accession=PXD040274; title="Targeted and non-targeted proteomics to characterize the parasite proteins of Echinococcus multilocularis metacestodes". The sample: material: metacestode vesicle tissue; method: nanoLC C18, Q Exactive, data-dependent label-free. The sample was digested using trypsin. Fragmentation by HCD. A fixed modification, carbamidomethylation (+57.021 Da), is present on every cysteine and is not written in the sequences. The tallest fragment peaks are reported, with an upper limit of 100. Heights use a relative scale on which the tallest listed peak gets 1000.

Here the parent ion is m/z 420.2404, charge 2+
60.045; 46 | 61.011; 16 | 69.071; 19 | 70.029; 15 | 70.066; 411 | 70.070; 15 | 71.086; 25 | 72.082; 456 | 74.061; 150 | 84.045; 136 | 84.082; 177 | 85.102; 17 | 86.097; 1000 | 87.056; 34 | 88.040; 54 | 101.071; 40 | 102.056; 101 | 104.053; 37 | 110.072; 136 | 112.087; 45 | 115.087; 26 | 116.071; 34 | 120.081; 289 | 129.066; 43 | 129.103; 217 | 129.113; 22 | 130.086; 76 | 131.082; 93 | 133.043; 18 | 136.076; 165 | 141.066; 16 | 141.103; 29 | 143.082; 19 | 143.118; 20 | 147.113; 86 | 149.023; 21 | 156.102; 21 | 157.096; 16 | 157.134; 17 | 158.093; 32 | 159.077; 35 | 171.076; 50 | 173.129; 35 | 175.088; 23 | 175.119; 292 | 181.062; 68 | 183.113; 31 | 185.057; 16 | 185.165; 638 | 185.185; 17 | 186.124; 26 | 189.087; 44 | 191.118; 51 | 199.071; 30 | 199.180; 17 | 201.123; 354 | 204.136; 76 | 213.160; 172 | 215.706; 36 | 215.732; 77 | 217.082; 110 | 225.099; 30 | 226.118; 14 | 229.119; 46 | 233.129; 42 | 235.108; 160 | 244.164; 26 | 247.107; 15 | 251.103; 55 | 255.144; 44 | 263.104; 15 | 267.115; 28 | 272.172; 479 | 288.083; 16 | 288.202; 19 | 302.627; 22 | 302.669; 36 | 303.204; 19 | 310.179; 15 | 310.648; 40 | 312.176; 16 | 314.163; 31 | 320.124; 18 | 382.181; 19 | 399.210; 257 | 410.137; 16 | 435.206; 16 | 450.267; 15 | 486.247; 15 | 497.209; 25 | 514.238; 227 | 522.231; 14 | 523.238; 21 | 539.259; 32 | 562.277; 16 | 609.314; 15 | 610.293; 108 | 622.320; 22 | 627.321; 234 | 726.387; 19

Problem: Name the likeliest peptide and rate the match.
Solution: LVIDSHR [0.99]

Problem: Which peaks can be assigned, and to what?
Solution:
| m/z | ion |
|---|---|
| 60.045 | immonium S |
| 72.082 | immonium V |
| 86.097 | immonium L/I |
| 88.040 | immonium D |
| 110.072 | immonium H |
| 112.087 | immonium R-NH3 |
| 129.113 | immonium R |
| 158.093 | y1-NH3 |
| 175.119 | y1 |
| 185.165 | a2 |
| 201.123 | int(ID-CO) |
| 213.160 | b2 |
| 225.099 | int(SH) |
| 229.119 | int(ID) |
| 312.176 | y2 |
| 314.163 | y5^2 |
| 382.181 | y3-NH3 |
| 399.210 | y3 |
| 497.209 | y4-NH3 |
| 514.238 | y4 |
| 609.314 | y5-H2O |
| 610.293 | y5-NH3 |
| 627.321 | y5 |
| 726.387 | y6 |

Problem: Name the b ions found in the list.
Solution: b2.

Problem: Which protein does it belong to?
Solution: Glyceraldehyde-3-phosphate dehydrogenase (Q27652), residues 66 to 72; it is shared, with other genes numbering 1.